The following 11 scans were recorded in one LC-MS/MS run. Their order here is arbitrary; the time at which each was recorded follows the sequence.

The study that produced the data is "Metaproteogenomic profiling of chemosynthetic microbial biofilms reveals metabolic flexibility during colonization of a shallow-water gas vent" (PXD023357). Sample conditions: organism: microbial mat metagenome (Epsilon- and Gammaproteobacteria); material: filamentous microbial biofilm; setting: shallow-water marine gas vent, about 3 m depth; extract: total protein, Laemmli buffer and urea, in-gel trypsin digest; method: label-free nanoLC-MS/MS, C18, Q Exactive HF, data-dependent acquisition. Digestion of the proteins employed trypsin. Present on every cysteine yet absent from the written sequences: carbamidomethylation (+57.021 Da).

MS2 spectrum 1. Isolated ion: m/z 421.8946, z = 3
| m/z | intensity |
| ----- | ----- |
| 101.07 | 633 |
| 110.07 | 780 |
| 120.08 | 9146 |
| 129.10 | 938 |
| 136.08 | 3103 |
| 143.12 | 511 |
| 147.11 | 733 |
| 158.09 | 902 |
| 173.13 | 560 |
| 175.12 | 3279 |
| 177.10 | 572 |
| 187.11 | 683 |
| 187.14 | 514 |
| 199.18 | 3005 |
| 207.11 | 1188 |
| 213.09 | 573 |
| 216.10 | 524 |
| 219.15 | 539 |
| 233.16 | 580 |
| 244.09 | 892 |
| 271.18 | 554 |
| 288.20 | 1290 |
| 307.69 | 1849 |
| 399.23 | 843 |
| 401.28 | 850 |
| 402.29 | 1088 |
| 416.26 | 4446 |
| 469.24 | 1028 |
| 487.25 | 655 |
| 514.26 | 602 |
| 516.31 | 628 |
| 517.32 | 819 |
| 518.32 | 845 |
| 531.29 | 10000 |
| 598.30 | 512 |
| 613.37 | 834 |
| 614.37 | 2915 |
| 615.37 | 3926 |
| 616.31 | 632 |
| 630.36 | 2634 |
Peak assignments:
| m/z | ion |
|---|---|
| 101.07 | a(1) |
| 120.08 | Imm-F |
| 158.09 | y(1)-NH3 |
| 175.12 | y(1) |
| 216.10 | b(2) |
| 244.09 | int(DQ) |
| 271.18 | y(2)-NH3 |
| 288.20 | y(2) |
| 399.23 | y(3)-NH3 |
| 416.26 | y(3) |
| 469.24 | b(5)-H2O |
| 487.25 | b(5) |
| 514.26 | y(4)-NH3 |
| 531.29 | y(4) |
| 616.31 | b(6)-H2O |
| 630.36 | y(5) |
Interpretation: QSTLGFVDQLR [99%]
Recorded at 118.2 min

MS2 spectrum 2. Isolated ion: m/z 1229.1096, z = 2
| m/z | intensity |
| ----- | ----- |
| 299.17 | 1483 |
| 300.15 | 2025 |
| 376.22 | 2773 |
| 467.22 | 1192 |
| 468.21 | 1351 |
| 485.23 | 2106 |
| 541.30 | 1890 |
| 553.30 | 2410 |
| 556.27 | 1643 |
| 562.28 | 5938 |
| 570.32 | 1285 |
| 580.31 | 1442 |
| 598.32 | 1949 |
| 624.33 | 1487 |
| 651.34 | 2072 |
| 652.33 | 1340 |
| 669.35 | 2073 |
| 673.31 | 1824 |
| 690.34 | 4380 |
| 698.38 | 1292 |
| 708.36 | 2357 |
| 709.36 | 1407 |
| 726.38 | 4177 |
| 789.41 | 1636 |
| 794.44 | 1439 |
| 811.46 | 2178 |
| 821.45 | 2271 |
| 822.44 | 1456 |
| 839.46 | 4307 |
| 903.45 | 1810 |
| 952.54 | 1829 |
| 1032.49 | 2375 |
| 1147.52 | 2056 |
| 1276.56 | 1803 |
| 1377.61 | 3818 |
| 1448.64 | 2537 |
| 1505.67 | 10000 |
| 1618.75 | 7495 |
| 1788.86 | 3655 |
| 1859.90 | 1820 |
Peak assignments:
| m/z | ion |
|---|---|
| 299.17 | b(3) |
| 300.15 | int(GEL) |
| 376.22 | y(3) |
| 467.22 | b(5)-H2O |
| 468.21 | b(5)-NH3 |
| 485.23 | b(5) |
| 562.28 | y(5) |
| 570.32 | a(6) |
| 580.31 | b(6)-H2O |
| 598.32 | b(6) |
| 651.34 | b(7)-H2O |
| 652.33 | b(7)-NH3 |
| 669.35 | b(7) |
| 673.31 | y(6)-NH3 |
| 690.34 | y(6) |
| 698.38 | a(8) |
| 708.36 | b(8)-H2O |
| 726.38 | b(8) |
| 789.41 | y(7) |
| 811.46 | a(9) |
| 821.45 | b(9)-H2O |
| 822.44 | b(9)-NH3 |
| 839.46 | b(9) |
| 903.45 | y(8) |
| 952.54 | b(10) |
| 1032.49 | y(9) |
| 1147.52 | y(10) |
| 1276.56 | y(11) |
| 1377.61 | y(12) |
| 1448.64 | y(13) |
| 1505.67 | y(14) |
| 1618.75 | y(15) |
| 1788.86 | y(17) |
| 1859.90 | y(18) |
Interpretation: LGQGELAGILGATEDENVQGETQK [98%]
Recorded at 130.5 min

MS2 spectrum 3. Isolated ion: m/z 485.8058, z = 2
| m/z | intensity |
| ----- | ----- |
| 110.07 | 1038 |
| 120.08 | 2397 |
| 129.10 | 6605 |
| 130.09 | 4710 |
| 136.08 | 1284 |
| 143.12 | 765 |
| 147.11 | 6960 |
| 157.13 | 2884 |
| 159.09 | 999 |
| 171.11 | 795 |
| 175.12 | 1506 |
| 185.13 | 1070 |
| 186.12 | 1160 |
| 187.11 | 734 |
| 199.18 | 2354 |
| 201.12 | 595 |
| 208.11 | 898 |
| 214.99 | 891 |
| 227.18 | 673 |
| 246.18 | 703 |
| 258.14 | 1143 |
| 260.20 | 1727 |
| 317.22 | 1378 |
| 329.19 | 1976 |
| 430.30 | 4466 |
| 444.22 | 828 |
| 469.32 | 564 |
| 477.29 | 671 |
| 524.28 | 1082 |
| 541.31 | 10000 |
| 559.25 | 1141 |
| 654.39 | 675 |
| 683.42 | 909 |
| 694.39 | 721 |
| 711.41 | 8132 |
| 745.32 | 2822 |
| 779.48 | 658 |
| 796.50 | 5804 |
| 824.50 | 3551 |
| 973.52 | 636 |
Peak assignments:
| m/z | ion |
|---|---|
| 129.10 | y(1)-H2O |
| 130.09 | y(1)-NH3 |
| 143.12 | int(LG-CO) |
| 147.11 | y(1) |
| 171.11 | int(LG) |
| 260.20 | y(2) |
| 317.22 | y(3) |
| 430.30 | y(4) |
| 477.29 | p-NH3++ |
| 524.28 | b(5)-NH3 |
| 541.31 | b(5) |
| 654.39 | b(6) |
| 683.42 | a(7) |
| 694.39 | b(7)-NH3 |
| 711.41 | b(7) |
| 796.50 | a(8) |
| 824.50 | b(8) |
Interpretation: RLGVDLGLK [98%]
Recorded at 83.4 min

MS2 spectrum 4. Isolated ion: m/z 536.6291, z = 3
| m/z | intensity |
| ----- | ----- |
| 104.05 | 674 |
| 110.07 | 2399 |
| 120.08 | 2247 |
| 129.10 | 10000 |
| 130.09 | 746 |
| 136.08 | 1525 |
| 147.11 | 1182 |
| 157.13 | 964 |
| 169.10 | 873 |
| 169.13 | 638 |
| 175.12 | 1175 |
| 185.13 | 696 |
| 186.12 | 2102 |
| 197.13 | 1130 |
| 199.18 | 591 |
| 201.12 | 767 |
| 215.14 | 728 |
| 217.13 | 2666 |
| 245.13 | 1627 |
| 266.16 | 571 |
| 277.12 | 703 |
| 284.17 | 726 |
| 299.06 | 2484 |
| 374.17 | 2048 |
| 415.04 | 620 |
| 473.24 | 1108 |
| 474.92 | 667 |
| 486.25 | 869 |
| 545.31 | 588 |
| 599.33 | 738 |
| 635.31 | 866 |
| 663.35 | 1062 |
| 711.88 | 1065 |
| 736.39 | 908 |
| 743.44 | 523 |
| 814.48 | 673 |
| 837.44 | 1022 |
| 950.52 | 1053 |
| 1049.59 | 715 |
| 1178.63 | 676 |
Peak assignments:
| m/z | ion |
|---|---|
| 104.05 | Imm-M |
| 110.07 | Imm-H |
| 120.08 | Imm-F |
| 129.10 | y(1)-H2O |
| 130.09 | y(1)-NH3 |
| 147.11 | y(1) |
| 169.10 | b(2)-NH3 |
| 186.12 | b(2) |
| 266.16 | y(2)-H2O |
| 284.17 | y(2) |
| 374.17 | int(PFE) |
| 473.24 | int(PFEV) |
| 474.92 | y(12)+++ |
| 486.25 | y(4) |
| 599.33 | y(5) |
| 663.35 | y(11)++ |
| 711.88 | y(12)++ |
| 736.39 | y(6) |
| 837.44 | y(7) |
| 950.52 | y(8) |
| 1049.59 | y(9) |
| 1178.63 | y(10) |
Interpretation: GKPFEVLTHLAMHK [99%]
Recorded at 111.2 min

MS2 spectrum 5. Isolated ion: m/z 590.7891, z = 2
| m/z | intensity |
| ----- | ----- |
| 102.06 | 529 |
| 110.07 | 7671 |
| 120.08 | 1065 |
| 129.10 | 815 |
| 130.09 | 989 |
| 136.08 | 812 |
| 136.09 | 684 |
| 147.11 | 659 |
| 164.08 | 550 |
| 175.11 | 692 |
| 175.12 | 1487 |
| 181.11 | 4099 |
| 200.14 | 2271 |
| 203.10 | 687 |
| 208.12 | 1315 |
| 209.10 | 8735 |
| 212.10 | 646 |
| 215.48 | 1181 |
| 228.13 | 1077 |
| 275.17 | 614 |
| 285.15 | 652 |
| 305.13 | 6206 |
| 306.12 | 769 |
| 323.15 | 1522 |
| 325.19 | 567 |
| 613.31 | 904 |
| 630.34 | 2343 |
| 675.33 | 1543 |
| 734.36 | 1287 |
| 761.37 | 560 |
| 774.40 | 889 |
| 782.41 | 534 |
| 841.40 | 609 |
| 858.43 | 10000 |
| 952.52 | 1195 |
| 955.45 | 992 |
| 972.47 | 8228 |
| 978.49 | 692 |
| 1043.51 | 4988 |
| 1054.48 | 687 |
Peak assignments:
| m/z | ion |
|---|---|
| 110.07 | Imm-H |
| 175.12 | y(1) |
| 181.11 | a(2) |
| 200.14 | int(NL-CO) |
| 209.10 | b(2) |
| 212.10 | int(NP) |
| 228.13 | int(NL) |
| 305.13 | b(3)-H2O |
| 306.12 | b(3)-NH3 |
| 323.15 | b(3) |
| 325.19 | int(PNL) |
| 613.31 | y(5)-NH3 |
| 630.34 | y(5) |
| 761.37 | y(6) |
| 841.40 | y(7)-NH3 |
| 858.43 | y(7) |
| 955.45 | y(8)-NH3 |
| 972.47 | y(8) |
| 1043.51 | y(9) |
Interpretation: HANPMPNLMR [99%]
Recorded at 66.4 min

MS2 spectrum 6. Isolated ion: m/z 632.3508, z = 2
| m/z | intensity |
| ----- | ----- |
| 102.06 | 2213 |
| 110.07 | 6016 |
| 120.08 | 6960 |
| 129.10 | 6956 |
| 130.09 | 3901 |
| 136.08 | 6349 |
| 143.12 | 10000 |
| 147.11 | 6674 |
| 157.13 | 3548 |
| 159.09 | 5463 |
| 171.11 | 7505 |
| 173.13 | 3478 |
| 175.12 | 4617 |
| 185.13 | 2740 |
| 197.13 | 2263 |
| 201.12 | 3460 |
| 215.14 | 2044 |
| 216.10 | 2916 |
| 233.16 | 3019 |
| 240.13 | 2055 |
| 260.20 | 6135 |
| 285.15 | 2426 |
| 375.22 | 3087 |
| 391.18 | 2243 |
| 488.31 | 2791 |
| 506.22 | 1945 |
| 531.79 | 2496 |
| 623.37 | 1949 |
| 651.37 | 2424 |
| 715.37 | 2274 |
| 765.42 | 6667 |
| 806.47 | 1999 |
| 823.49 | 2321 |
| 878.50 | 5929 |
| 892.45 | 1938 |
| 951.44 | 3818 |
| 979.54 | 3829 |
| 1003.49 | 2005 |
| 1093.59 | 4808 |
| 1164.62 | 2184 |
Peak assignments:
| m/z | ion |
|---|---|
| 129.10 | y(1)-H2O |
| 130.09 | y(1)-NH3 |
| 136.08 | Imm-Y |
| 143.12 | a(2) |
| 147.11 | y(1) |
| 171.11 | b(2) |
| 197.13 | int(TL-H2O) |
| 215.14 | int(TL) |
| 216.10 | int(NT) |
| 260.20 | y(2) |
| 285.15 | b(3) |
| 375.22 | y(3) |
| 488.31 | y(4) |
| 506.22 | int(NYLD) |
| 651.37 | y(5) |
| 878.50 | y(7) |
| 979.54 | y(8) |
| 1093.59 | y(9) |
| 1164.62 | y(10) |
Interpretation: VANTLNYLDIK [99%]
Recorded at 115.6 min

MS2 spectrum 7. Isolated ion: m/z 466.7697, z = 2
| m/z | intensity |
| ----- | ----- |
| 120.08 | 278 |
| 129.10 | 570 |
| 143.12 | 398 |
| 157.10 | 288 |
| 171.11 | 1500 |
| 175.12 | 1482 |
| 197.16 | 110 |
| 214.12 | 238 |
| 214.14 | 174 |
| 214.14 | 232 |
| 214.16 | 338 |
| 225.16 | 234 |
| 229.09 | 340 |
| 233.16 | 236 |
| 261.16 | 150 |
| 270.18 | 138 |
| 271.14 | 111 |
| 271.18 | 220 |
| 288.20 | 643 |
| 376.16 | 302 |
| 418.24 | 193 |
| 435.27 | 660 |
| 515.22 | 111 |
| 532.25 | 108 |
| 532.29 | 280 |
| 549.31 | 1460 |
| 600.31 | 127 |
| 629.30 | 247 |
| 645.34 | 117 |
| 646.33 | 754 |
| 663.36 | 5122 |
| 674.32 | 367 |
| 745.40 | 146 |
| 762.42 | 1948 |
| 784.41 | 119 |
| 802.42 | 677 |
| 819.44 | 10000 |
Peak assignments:
| m/z | ion |
|---|---|
| 120.08 | Imm-F |
| 129.10 | int(GV-CO) |
| 143.12 | a(2) |
| 157.10 | int(GV) |
| 171.11 | b(2) |
| 175.12 | y(1) |
| 214.12 | int(VN) |
| 229.09 | int(NN) |
| 233.16 | int(FI-CO) |
| 261.16 | int(FI) |
| 270.18 | b(3) |
| 271.14 | int(GVN) |
| 271.18 | y(2)-NH3 |
| 288.20 | y(2) |
| 376.16 | int(NNF) |
| 418.24 | y(3)-NH3 |
| 435.27 | y(3) |
| 532.29 | y(4)-NH3 |
| 549.31 | y(4) |
| 645.34 | b(6) |
| 646.33 | y(5)-NH3 |
| 663.36 | y(5) |
| 745.40 | y(6)-NH3 |
| 762.42 | y(6) |
| 802.42 | y(7)-NH3 |
| 819.44 | y(7) |
Interpretation: IGVNNFIR [99%]
Recorded at 98.0 min

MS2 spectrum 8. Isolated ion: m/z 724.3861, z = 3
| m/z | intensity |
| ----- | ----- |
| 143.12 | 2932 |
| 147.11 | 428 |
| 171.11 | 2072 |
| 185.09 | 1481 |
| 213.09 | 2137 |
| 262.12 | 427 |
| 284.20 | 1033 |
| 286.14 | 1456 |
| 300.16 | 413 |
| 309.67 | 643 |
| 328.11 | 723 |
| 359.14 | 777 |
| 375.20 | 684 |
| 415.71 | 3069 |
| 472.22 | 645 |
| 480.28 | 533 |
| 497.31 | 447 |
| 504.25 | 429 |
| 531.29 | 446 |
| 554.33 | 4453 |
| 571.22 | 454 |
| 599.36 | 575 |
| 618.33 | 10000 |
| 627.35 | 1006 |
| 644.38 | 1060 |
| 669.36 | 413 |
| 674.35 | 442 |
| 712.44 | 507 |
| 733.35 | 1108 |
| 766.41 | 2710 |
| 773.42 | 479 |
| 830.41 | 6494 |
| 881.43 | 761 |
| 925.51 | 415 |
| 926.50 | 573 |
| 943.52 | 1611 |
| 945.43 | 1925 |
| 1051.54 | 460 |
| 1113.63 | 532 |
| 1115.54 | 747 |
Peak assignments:
| m/z | ion |
|---|---|
| 143.12 | a(2) |
| 147.11 | y(1) |
| 171.11 | b(2) |
| 185.09 | int(DP-CO) |
| 213.09 | int(DP) |
| 262.12 | int(NF) |
| 284.20 | b(3) |
| 286.14 | int(GID) |
| 300.16 | int(LEG) |
| 309.67 | y(5)++ |
| 328.11 | int(DPD) |
| 359.14 | int(PNM(ox)) |
| 375.20 | int(NFL) |
| 415.71 | y(7)++ |
| 472.22 | int(PNM(ox)I) |
| 480.28 | b(5)-NH3 |
| 497.31 | b(5) |
| 504.25 | y(4)-NH3 |
| 554.33 | y(5)-CH4SO |
| 571.22 | int(PDPNM(ox)) |
| 618.33 | y(5) |
| 627.35 | b(6)-NH3 |
| 644.38 | b(6) |
| 669.36 | y(6)-CH4SO |
| 733.35 | y(6) |
| 766.41 | y(7)-CH4SO |
| 830.41 | y(7) |
| 881.43 | y(8)-CH4SO |
| 925.51 | b(9)-H2O |
| 926.50 | b(9)-NH3 |
| 943.52 | b(9) |
| 945.43 | y(8) |
| 1051.54 | y(10)-CH4SO |
| 1113.63 | b(11) |
| 1115.54 | y(10) |
Interpretation: IGLVNFLEGIGIDPDPNM(ox)IK [99%]
Recorded at 164.2 min

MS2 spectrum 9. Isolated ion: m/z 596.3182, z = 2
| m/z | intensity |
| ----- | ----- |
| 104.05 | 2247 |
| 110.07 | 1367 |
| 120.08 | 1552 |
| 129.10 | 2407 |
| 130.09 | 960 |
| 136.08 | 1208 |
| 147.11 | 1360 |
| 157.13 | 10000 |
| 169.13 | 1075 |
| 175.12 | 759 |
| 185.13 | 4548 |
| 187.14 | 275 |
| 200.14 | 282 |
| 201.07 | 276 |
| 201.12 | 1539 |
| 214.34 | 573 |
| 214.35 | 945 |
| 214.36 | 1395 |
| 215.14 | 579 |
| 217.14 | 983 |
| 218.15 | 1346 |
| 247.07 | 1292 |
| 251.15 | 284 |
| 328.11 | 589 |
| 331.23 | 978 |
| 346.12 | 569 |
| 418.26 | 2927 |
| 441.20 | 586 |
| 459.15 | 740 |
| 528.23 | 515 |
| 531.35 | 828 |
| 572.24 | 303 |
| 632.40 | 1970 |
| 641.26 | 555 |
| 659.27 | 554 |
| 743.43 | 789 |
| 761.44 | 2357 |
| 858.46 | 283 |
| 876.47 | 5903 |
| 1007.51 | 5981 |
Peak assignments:
| m/z | ion |
|---|---|
| 104.05 | Imm-M |
| 129.10 | y(1)-H2O |
| 130.09 | y(1)-NH3 |
| 147.11 | y(1) |
| 157.13 | a(2) |
| 185.13 | b(2) |
| 187.14 | int(TI-CO) |
| 200.14 | y(2)-H2O |
| 201.12 | y(2)-NH3 |
| 215.14 | int(TI) |
| 218.15 | y(2) |
| 247.07 | int(MD) |
| 328.11 | int(DET-H2O) |
| 331.23 | y(3) |
| 346.12 | int(DET) |
| 418.26 | y(4) |
| 531.35 | y(5) |
| 632.40 | y(6) |
| 743.43 | y(7)-H2O |
| 761.44 | y(7) |
| 858.46 | y(8)-H2O |
| 876.47 | y(8) |
| 1007.51 | y(9) |
Interpretation: ALMDETISLAK [99%]
Recorded at 108.0 min

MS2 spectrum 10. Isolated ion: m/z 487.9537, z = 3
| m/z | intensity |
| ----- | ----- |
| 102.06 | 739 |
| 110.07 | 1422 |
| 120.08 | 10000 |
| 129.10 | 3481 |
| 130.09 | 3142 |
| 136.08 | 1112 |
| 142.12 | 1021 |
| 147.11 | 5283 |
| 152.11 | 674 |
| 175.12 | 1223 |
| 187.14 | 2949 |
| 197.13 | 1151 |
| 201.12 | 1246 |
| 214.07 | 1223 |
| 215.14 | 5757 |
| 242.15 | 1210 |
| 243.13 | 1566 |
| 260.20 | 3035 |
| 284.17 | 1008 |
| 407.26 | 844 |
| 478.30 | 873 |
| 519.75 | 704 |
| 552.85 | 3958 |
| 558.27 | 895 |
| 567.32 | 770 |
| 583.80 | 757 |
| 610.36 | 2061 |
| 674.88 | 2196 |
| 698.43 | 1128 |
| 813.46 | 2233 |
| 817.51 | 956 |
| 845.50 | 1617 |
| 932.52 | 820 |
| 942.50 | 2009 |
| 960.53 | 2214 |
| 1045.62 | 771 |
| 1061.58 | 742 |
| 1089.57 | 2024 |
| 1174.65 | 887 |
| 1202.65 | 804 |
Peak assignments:
| m/z | ion |
|---|---|
| 102.06 | Imm-E |
| 120.08 | Imm-F |
| 129.10 | y(1)-H2O |
| 130.09 | y(1)-NH3 |
| 147.11 | y(1) |
| 215.14 | a(2) |
| 243.13 | b(2) |
| 260.20 | y(2) |
| 407.26 | y(3) |
| 478.30 | y(4) |
| 552.85 | y(9)++ |
| 610.36 | y(10)++ |
| 674.88 | y(11)++ |
| 1174.65 | a(10) |
| 1202.65 | b(10) |
Interpretation: LEDLRFPIAFIK [99%]
Recorded at 141.4 min

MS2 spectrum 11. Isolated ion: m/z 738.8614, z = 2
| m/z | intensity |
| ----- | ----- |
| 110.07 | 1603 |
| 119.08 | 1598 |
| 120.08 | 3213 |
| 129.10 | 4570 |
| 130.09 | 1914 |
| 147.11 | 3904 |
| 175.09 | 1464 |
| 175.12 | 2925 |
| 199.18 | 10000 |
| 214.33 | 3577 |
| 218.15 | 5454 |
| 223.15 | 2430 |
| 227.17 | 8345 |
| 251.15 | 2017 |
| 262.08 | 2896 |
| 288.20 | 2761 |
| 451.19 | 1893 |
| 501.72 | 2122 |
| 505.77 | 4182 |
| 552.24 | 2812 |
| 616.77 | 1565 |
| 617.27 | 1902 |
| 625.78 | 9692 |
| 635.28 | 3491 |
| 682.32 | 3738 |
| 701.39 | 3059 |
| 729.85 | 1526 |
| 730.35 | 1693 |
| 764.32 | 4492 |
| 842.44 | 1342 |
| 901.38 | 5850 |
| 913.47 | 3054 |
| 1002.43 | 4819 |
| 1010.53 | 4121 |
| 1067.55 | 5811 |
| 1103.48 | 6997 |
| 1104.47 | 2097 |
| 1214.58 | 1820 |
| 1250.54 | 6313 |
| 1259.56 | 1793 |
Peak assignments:
| m/z | ion |
|---|---|
| 110.07 | Imm-H |
| 120.08 | Imm-F |
| 129.10 | y(1)-H2O |
| 130.09 | y(1)-NH3 |
| 147.11 | y(1) |
| 199.18 | a(2) |
| 218.15 | y(2) |
| 227.17 | b(2) |
| 451.19 | y(7)++ |
| 501.72 | y(8)++ |
| 552.24 | y(9)++ |
| 616.77 | y(10)-H2O++ |
| 617.27 | y(5)-H2O |
| 625.78 | y(10)++ |
| 635.28 | y(5) |
| 682.32 | y(11)++ |
| 729.85 | p-H2O++ |
| 730.35 | p-H2O++ M+1 |
| 764.32 | y(6) |
| 842.44 | b(7) |
| 901.38 | y(7) |
| 1002.43 | y(8) |
| 1103.48 | y(9) |
| 1250.54 | y(10) |
| 1259.56 | b(10) |
Interpretation: LLFTTHECQEAK [99%]
Recorded at 62.3 min